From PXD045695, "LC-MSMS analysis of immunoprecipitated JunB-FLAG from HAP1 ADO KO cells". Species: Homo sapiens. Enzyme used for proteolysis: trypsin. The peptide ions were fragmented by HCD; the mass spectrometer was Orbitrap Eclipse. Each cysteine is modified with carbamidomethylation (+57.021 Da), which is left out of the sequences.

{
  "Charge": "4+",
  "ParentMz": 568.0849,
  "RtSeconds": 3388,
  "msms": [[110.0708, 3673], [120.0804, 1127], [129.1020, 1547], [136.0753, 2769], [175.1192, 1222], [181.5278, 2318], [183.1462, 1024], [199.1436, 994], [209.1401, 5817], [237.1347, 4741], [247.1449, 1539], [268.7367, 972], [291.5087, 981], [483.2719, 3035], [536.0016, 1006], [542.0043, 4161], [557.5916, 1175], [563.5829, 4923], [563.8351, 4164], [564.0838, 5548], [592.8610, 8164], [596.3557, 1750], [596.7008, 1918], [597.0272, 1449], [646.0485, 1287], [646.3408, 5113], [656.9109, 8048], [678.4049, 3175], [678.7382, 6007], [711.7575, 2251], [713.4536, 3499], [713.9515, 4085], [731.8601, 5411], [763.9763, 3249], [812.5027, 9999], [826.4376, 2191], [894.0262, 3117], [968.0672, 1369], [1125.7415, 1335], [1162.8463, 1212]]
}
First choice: HVVFYPTLKSLQVRLELAR
Match probability: 90%
PTMs: none; Molecular formula: C106H173N29O26; Theoretical neutral mass: 2268.3107 Da; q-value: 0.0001; Protein's organism: Homo sapiens; Measured neutral mass: 2268.310 Da
What each peak is: 110.0708 = imm H, 120.0804 = imm F, 136.0753 = imm Y, 175.1192 = y1, 199.1436 = VV internal, 209.1401 = a2, 237.1347 = b2, 247.1449 = VF internal, 483.2719 = b4, 542.0043 = y14³⁺, 563.5829 = precursor-H2O⁴⁺, 563.8351 = precursor-NH3⁴⁺, 564.0838 = precursor-NH3⁴⁺+i, 592.8610 = y10²⁺, 596.3557 = y15³⁺, 646.3408 = b5, 656.9109 = y11²⁺, 678.4049 = y17³⁺, 678.7382 = y17³⁺+i, 713.4536 = y12²⁺, 713.9515 = y12²⁺+i, 763.9763 = y13²⁺, 812.5027 = y14²⁺, 826.4376 = b7-H2O, 894.0262 = y15²⁺